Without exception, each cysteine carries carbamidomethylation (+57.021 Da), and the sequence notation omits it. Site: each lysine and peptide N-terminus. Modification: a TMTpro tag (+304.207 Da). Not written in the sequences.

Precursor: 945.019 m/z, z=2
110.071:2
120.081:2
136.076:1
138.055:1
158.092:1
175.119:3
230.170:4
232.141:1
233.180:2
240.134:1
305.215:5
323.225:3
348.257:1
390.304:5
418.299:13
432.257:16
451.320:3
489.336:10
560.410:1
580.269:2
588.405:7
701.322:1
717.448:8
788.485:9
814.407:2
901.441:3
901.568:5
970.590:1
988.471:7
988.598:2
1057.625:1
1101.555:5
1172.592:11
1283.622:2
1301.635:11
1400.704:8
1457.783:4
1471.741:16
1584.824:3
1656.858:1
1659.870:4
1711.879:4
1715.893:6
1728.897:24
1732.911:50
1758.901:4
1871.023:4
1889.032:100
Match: LAVEALSSLDGD[Dehydrated]LSGR
ID confidence: 45%
Could also be: LAVEALSSLD[Dehydrated]GDLSGR 45%
Protein: Creatine kinase B-type (Ckb, P07335) | Residues: 157-172 | Species: Rattus norvegicus
What each peak is under the best match: 158.09 (y1-NH3); 175.12 (y1); 232.14 (y2); 305.22 (whole tag); 390.30 (a1); 418.30 (b1); 432.26 (y4); 489.34 (b2); 560.41 (a3); 588.41 (b3); 701.32 (y7); 717.45 (b4); 788.49 (b5); 814.41 (y8); 901.44 (y9); 901.57 (b6); 970.59 (b7-H2O); 988.47 (y10); 988.60 (b7); 1057.63 (b8-H2O); 1101.56 (y11); 1172.59 (y12); 1283.62 (y13-H2O); 1301.64 (y13); 1400.70 (y14); 1457.78 (b12); 1471.74 (y15); 1889.03 (prec)

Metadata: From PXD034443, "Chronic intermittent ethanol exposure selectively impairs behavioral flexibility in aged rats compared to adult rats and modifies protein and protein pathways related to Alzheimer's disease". Derived from Rattus norvegicus. Recorded for this sample: material: hippocampus; time: young adult (8 weeks old at start); tmt mix: ethanol gavage and water gavage rats; fraction: 2. The digesting enzyme was trypsin. Instrument: Q Exactive HF.